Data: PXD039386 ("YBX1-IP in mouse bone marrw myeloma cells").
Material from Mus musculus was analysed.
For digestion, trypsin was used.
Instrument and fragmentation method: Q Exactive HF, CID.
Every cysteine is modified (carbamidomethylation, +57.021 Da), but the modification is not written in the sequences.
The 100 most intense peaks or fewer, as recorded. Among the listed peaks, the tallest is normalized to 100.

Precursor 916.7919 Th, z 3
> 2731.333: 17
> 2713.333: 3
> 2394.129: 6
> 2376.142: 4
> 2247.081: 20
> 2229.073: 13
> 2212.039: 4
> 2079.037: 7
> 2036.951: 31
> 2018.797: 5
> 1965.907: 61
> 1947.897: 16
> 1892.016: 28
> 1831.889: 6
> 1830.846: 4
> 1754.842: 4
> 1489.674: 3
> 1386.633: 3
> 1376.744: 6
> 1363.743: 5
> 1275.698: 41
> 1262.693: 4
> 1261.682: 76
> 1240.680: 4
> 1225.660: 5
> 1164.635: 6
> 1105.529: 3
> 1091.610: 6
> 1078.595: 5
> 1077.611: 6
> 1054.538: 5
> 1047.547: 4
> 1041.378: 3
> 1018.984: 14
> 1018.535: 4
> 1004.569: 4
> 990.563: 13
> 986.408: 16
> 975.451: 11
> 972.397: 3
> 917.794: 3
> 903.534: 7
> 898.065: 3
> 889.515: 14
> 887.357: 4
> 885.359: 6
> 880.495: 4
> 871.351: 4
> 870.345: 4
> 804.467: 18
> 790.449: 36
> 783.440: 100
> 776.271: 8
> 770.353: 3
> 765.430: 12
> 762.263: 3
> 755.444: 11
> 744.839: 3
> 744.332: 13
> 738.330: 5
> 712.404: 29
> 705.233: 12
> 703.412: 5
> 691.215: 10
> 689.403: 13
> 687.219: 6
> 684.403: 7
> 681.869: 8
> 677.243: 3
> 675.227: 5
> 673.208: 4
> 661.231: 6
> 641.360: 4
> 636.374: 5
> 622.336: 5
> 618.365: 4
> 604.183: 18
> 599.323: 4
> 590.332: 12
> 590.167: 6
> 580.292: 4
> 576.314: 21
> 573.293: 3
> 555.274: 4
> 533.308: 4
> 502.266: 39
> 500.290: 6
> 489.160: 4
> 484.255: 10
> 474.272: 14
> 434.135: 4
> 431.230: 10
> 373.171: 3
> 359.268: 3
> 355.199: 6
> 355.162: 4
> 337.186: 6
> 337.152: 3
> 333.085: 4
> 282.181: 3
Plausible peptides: not identified
Precursor neutral mass: 2747.354 Da